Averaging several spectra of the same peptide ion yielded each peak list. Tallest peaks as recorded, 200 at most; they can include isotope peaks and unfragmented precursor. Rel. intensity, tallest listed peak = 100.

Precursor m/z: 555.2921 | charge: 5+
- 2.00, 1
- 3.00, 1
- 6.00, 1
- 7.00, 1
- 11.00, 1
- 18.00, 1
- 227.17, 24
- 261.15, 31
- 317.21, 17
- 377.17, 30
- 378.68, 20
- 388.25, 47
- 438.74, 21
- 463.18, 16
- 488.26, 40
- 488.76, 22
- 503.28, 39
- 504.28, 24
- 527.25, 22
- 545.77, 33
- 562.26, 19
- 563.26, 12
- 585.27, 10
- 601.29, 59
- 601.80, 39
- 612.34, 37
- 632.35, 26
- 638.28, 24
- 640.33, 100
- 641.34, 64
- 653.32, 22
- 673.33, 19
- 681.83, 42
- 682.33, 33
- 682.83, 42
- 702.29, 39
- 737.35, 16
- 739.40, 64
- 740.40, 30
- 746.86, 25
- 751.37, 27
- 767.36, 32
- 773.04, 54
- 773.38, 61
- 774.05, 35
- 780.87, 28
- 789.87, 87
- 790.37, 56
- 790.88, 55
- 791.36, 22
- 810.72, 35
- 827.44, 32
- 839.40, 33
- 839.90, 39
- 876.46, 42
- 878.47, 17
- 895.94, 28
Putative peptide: LLTQFLEHLVSEGSQDVHVHN(+0.98)ALGK
Match confidence: 99%
PTMs: deamidation on N21
Matched intensity: 79%
Bonds covered: 15 of 24
Fragment ions:
317.21: y3
388.25: y4
503.28: y5
640.33: y6
739.40: y7
876.46: y8
438.74: y8++
488.26: y9++
545.77: y10++
653.32: y12++
681.83: y13++
789.87: y15++
839.40: y16++
895.94: y17++
773.04: y21+++
227.17: b2
601.29: y11-NH3++
673.33: y13-NH3++
737.35: y14-H2O++
780.87: y15-H2O++
827.44: b7-H2O
632.35: b11-H2O++
261.15: int FL
377.17: int TQF
527.25: int FLEH
488.76: y9++ isotope
504.28: y5 isotope
601.80: y11-NH3++ isotope
641.34: y6 isotope
682.33: y13++ isotope
682.83: y13++ 2nd isotope
740.40: y7 isotope
773.38: y21+++ isotope
790.37: y15++ isotope
790.88: y15++ 2nd isotope
839.90: y16++ isotope

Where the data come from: Sample species: Zea mays. Fragmentation used: CID.